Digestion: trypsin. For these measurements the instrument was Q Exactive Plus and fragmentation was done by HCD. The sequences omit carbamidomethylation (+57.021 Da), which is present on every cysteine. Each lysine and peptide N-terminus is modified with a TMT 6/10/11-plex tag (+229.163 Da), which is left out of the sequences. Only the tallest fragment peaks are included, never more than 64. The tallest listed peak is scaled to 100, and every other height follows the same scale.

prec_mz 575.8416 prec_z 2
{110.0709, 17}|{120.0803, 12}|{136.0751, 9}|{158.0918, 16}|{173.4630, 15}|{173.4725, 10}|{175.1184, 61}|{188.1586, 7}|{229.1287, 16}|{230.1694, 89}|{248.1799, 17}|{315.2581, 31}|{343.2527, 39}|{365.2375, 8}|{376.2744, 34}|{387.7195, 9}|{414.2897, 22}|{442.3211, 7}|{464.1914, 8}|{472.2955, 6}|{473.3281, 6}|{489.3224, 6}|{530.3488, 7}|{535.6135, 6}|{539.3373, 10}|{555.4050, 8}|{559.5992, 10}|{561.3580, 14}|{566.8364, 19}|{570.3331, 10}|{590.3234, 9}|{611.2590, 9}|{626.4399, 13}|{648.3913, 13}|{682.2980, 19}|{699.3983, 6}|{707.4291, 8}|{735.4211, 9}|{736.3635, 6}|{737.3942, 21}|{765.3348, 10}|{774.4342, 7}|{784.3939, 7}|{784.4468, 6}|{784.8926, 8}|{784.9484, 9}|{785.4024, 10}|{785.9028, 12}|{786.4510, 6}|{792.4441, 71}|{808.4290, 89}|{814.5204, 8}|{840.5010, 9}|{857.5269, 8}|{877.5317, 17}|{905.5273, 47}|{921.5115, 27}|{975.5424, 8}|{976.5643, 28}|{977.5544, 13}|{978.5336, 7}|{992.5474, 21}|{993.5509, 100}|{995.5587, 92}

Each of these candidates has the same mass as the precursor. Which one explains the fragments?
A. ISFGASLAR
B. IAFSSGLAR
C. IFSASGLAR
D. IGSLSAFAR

B fits best.

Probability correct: 0.99
Annotation:
F immonium	120.08
y1-NH3	158.09
y1	175.12
y2-NH3	229.13
tag ion	230.17
a1	315.26
b1	343.25
b2	414.29
b3	561.36
prec-H2O++	566.84
y6	590.32
b4	648.39
a5	707.43
b5	735.42
y7	737.39
b6-H2O	774.43
b6	792.44
y8	808.43
a7	877.53
b7	905.53
b8	976.56